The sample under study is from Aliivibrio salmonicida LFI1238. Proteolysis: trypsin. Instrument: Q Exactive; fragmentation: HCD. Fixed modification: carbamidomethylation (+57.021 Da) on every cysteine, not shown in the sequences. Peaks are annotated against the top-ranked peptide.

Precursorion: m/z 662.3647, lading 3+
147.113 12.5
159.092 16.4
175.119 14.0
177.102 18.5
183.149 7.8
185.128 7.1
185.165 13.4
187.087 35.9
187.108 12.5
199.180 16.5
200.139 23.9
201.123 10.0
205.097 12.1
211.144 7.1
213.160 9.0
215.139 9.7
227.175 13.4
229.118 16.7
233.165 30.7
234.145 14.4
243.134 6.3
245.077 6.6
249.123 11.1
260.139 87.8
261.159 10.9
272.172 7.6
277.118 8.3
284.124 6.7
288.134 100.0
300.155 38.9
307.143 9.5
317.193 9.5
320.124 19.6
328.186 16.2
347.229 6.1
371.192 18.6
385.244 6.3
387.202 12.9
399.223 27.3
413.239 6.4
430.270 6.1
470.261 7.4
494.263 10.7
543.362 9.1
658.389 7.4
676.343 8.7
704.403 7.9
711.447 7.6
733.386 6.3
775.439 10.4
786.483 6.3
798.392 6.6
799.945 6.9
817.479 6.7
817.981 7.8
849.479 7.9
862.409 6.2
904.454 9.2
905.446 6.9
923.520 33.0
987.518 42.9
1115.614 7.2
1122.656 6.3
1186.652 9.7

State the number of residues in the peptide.
The peptide is 18 residues long.

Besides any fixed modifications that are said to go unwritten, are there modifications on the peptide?
Yes; oxidation on M15.

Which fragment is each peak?
147.113 y1+ | 159.092 W immonium | 234.145 y2+ | 260.139 a2+ | 284.124 PDA internal | 288.134 b2+ | 300.155 IDA internal | 328.186 VID internal | 347.229 y3+ | 371.192 DAIA internal | 387.202 b3+ | 399.223 VIDA internal | 413.239 IDAI internal | 494.263 y4+ | 704.403 y6+ | 775.439 y7+ | 799.945 y15++ | 817.479 y16-CH4SO++ | 817.981 y16-CH4SO++ iso1 | 849.479 y16++ | 923.520 y9-CH4SO+ | 987.518 y9+ | 1115.614 y10+ | 1122.656 y11-CH4SO+ | 1186.652 y11+

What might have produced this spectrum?
TWVIDAIAKPDAPIM(ox)LSK
Reliability: almost certain
Alternatives: -
Likely also present: IFEFDENGNMKDLLAAR, charge 3, m/z 661.66; its peaks: 175.119 y1+ | 261.159 b2+ | 317.193 y3+ | 543.362 y5+ | 658.389 y6+ | 786.483 y7+